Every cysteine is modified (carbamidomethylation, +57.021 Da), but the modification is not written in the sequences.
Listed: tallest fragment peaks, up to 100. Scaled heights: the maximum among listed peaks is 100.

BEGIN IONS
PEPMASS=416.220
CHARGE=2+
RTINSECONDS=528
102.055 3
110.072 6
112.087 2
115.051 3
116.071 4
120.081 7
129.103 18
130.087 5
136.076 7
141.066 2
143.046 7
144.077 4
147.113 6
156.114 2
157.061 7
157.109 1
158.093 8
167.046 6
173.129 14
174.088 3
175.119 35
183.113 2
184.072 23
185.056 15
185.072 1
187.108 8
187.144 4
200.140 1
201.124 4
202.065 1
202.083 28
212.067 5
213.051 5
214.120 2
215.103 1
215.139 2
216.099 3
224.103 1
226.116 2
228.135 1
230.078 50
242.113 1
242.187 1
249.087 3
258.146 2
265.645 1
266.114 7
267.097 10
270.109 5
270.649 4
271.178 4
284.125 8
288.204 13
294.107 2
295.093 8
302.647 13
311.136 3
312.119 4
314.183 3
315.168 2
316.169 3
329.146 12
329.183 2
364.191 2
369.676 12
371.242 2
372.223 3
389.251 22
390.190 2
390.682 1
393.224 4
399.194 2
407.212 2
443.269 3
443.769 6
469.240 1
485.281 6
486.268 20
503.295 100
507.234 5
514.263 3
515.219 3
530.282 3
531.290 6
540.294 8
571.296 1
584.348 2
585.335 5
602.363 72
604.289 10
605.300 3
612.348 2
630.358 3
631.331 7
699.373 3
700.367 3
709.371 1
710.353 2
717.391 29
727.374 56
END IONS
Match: NDVNTLR (very high)
Molecular formula: C33H58N12O13 | Matched intensity: 55% | Backbone bonds with an ion: 6 of 6 | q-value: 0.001 | Species: Plasmodium falciparum | Stretches of unproven order: none
Peak annotations: 503.30: y4, 602.36: y5, 230.08: b2, 175.12: y1, 717.39: y6, 202.08: a2, 389.25: y3, 486.27: y4-NH3, 288.20: y2, 329.15: b3, 187.11: DV-CO internal, 158.09: y1-NH3, 485.28: y4-H2O, 585.34: y5-NH3, 213.05: b2-NH3, 212.07: b2-H2O, 271.18: y2-NH3, 312.12: b3-NH3, 187.14: TL-CO internal, 216.10: NT internal, 700.37: y6-NH3, 372.22: y3-NH3, 311.14: b3-H2O, 407.21: precursor-H2O^2, 215.14: TL internal, 112.09: imm R-NH3, 214.12: VN internal, 584.35: y5-H2O, 315.17: VNT internal, 329.18: NTL internal, 371.24: y3-H2O, 215.10: DV internal, 157.11: y1-H2O

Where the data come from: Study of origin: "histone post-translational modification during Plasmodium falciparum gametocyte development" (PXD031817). The biological source of the sample is Plasmodium falciparum 3D7. The study characterizes histone post-translational modifications in Plasmodium falciparum gametocytes across development. Histones were extracted from early (day 4, stage II), middle (day 8, stage III-IV) and late (day 12, stage V) gametocytes and analysed by mass spectrometry. Conditions of this sample: strain: 3D7; material: gametocytes; extract: acid-extracted histones, in-gel digest. The proteins had been digested by trypsin. Instrument of acquisition: Q Exactive Plus.